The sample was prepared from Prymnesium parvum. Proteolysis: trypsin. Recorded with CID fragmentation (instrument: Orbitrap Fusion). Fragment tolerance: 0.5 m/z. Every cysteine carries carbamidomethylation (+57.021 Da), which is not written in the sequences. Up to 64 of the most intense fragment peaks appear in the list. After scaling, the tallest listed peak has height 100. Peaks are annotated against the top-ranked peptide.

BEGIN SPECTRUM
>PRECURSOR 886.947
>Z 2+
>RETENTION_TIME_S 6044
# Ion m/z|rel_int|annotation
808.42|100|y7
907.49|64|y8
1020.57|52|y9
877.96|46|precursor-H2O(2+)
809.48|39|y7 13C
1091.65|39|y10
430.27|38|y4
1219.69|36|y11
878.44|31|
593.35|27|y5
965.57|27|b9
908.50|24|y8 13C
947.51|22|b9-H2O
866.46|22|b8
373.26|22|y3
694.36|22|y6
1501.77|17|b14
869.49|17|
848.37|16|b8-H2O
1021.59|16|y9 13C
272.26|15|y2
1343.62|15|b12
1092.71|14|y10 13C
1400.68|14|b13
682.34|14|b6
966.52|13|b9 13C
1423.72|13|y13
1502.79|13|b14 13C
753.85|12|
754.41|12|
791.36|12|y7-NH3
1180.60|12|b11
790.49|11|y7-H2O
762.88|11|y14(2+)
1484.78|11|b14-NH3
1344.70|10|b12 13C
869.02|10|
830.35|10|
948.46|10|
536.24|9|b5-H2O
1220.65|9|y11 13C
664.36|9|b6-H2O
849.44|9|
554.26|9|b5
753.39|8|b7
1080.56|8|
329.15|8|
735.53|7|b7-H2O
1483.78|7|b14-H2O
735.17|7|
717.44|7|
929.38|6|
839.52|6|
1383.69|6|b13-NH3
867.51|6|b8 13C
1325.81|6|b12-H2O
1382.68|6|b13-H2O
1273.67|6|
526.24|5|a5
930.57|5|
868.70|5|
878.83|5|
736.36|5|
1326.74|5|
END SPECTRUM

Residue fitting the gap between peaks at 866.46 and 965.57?
That is a gap of 99.11, so it matches valine (V) (residue mass 99.07).

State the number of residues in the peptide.
Peptide length = 16 residues.

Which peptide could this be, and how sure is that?
* FTTGFQALVNTYGTPR 99%